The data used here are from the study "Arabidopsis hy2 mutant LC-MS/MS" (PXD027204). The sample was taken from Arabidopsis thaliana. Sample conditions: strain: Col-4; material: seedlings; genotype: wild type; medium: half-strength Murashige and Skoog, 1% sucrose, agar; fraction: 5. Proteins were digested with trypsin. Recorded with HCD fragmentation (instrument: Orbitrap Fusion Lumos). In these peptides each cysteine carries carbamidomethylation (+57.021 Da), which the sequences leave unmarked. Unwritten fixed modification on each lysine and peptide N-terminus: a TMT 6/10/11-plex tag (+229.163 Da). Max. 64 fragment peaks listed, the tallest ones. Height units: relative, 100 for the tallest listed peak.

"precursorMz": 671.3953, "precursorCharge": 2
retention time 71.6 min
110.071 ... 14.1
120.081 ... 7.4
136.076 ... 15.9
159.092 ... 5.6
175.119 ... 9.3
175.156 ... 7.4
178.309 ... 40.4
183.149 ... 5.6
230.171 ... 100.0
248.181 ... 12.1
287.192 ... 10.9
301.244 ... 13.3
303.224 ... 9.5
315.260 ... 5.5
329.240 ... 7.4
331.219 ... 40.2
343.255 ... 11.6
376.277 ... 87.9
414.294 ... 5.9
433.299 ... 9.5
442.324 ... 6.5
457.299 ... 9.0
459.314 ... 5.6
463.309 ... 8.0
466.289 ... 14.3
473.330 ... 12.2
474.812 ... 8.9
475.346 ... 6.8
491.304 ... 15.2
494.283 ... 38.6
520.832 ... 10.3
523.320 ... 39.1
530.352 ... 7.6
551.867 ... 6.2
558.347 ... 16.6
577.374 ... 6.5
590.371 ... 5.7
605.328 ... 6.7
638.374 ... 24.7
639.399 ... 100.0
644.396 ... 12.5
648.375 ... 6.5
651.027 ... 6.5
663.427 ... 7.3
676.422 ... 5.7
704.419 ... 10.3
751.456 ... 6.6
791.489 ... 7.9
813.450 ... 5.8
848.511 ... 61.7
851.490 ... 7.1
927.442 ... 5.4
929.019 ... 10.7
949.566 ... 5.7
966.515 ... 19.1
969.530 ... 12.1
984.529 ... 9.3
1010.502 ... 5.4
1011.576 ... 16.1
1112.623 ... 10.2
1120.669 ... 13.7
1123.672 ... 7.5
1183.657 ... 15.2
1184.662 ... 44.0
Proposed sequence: TYPIFDK
Confidence: almost certain
Next best: none
Modified residues: only the fixed ones | Calculated monoisotopic mass: 1340.7746 Da | Precursor error: +1.1 ppm | Matched intensity: 44%
Fragment assignments:
mz,ion
120.081,immonium F
136.076,immonium Y
230.171,tag ion
303.224,a1
331.219,b1
376.277,y1
466.289,a2
491.304,y2
494.283,b2
638.374,y3
676.422,a4
704.419,b4
751.456,y4
848.511,y5
851.490,b5
966.515,b6
1011.576,y6